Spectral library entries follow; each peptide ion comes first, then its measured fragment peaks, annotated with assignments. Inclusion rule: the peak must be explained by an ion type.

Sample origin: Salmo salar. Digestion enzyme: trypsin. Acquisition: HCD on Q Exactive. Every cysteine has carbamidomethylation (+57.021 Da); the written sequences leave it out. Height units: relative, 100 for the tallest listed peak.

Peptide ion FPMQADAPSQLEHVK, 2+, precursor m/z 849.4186
101.071  18% imm. Q
104.053  60% imm. M
110.071  94% imm. H
120.081  58% imm. F
129.102  13% y(1)-H2O
201.105  40% PM-CO internal
209.140  20% HV-CO internal
217.133  91% a(2)
229.100  35% PM internal
237.134  40% HV internal
245.128  100% b(2)
246.181  24% y(2)
260.106  23% MQ internal
267.108  14% EH internal
357.158  75% PMQ internal
376.167  17% b(3)
383.240  49% y(3)
428.196  34% PMQA internal
504.226  29% b(4)
512.285  18% y(4)
543.221  26% PMQAD internal
625.365  17% y(5)
653.321  14% y(12)-NH3^2
690.289  24% b(6)
692.338  21% PSQLEH internal
726.835  24% b(13)^2
761.325  16% b(7)
775.884  22% y(14)^2
937.508  98% y(8)
1008.546  54% y(9)
1123.567  46% y(10)
1194.605  46% y(11)
1305.650  22% y(12)-NH3
Reliability: 99%

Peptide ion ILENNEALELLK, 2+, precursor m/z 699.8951
102.055  7% imm. E
129.102  23% y(1)-H2O
130.086  15% y(1)-NH3
147.113  28% y(1)
199.180  100% a(2)
215.139  11% LE-CO internal
226.082  8% EN-H2O internal
227.175  43% b(2)
243.134  18% LE internal
244.093  6% EN internal
260.197  14% y(2)
356.221  7% b(3)
373.281  14% y(3)
502.323  12% y(4)
584.304  8% b(5)
615.407  11% y(5)
686.444  16% y(6)
815.487  8% y(7)
929.535  8% y(8)
1043.571  15% y(9)
1155.587  5% y(10)-NH3
1172.614  19% y(10)
Reliability: 99%

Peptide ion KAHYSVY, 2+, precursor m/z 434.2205
110.071  26% imm. H
136.075  100% imm. Y
182.080  62% y(1)
200.139  11% b(2)
209.102  8% AH internal
281.149  10% y(2)
285.143  18% b(5)-H2O^2
285.639  12% b(5)-NH3^2
294.149  7% b(5)^2
301.129  12% HY internal
319.187  6% b(3)-H2O
337.196  8% b(3)
425.706  20% prec-NH3^2
569.276  10% b(5)-H2O
587.290  13% b(5)
739.336  27% y(6)
Reliability: 98%

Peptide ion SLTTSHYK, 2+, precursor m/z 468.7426
110.072  13% imm. H
129.102  24% y(1)-H2O
130.086  14% y(1)-NH3
136.076  12% imm. Y
147.113  19% y(1)
173.128  100% a(2)
201.123  13% b(2)
225.099  3% SH internal
310.177  4% y(2)
427.193  5% TTSH internal
447.235  5% y(3)
534.265  5% y(4)
635.314  6% y(5)
736.362  22% y(6)
Reliability: 99%